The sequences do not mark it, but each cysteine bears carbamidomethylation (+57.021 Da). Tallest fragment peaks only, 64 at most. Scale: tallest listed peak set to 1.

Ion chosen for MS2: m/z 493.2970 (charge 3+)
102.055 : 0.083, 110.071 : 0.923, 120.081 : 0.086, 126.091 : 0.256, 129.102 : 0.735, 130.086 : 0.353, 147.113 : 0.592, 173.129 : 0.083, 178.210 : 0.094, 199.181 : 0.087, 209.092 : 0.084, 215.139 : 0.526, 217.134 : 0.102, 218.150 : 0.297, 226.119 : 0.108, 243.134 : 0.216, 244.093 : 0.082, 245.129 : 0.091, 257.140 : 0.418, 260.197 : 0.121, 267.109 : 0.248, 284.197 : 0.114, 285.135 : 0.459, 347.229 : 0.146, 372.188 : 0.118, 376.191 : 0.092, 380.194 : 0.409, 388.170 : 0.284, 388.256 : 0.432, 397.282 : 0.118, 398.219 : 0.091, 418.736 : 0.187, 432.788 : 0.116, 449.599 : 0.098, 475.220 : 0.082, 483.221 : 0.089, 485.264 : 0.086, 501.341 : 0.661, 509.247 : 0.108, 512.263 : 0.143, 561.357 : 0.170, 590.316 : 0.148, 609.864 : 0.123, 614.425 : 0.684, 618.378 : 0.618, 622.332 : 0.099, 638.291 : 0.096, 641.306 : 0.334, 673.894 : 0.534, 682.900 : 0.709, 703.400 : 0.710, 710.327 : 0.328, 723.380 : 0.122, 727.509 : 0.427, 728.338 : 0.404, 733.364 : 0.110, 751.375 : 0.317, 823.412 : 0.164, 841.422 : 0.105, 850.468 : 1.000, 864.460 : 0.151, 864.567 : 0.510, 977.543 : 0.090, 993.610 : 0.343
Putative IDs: unassigned
Observed mass: 1476.869 Da

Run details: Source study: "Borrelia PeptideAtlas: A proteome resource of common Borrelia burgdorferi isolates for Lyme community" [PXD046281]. Sample: Borreliella burgdorferi. Recorded for this sample: run type: fraction series; strain: B31-5A4; extract: total proteome, high pH reversed-phase fractionation; fraction: fraction 3.